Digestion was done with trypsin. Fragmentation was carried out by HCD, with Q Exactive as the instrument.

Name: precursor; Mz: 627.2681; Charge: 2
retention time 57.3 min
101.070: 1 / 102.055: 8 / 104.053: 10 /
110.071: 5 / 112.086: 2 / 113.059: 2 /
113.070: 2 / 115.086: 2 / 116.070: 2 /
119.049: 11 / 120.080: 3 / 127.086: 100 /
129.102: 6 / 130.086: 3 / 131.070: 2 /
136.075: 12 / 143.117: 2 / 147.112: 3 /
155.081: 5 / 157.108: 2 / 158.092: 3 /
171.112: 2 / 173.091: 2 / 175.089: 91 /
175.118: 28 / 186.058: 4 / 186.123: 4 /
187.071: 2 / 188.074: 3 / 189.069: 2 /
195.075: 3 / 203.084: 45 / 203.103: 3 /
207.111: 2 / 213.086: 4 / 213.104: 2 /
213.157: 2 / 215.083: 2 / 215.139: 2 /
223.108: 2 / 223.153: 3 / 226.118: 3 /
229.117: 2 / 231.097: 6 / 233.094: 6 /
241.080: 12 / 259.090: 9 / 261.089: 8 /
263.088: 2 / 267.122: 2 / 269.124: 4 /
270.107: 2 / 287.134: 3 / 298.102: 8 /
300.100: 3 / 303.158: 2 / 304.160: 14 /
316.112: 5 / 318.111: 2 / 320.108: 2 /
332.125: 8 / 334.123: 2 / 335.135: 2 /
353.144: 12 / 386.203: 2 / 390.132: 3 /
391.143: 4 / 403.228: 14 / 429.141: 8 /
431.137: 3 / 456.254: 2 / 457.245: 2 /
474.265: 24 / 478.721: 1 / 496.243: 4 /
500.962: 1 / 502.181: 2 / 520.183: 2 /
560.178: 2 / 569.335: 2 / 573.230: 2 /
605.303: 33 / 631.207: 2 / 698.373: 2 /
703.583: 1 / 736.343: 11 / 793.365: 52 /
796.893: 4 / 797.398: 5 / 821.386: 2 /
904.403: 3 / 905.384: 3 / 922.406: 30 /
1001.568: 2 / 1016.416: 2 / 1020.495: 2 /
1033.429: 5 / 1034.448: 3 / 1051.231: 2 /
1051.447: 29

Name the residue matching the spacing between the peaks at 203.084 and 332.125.
The peaks are 129.041 apart, matching glutamate (E) with residue mass 129.043.

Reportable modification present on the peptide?
No modifications to list.

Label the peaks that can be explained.
175.118 y1
304.160 y2
403.228 y3
474.265 y4
605.303 y5
303.158 y5^2
736.343 y6
793.365 y7
922.406 y8
1051.447 y9
203.084 b2
332.125 b3
157.108 y1-H2O
158.092 y1-NH3
287.134 y2-NH3
386.203 y3-NH3
456.254 y4-H2O
904.403 y8-H2O
905.384 y8-NH3
1033.429 y9-H2O
175.089 a2
143.117 int. AV-CO
171.112 int. AV
187.071 int. EG
189.069 int. GM
229.117 int. VE
231.097 int. EE-CO
233.094 int. ME-CO
241.080 int. EE-H2O
259.090 int. EE
261.089 int. ME
263.088 int. MM
298.102 int. EEG-H2O
300.100 int. EGM-H2O
316.112 int. EEG
318.111 int. EGM
320.108 int. GMM
334.123 int. MMA
390.132 int. MEE
391.143 int. GMMA
102.055 imm. E
104.053 imm. M
112.086 imm. R-NH3

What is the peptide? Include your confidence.
1. AMEEGMMAVER - 99%

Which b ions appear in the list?
b2 and b3.

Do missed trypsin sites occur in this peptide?
Zero.

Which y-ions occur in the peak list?
y1, y2, y3, y4, y5, y6, y7, y8 and y9.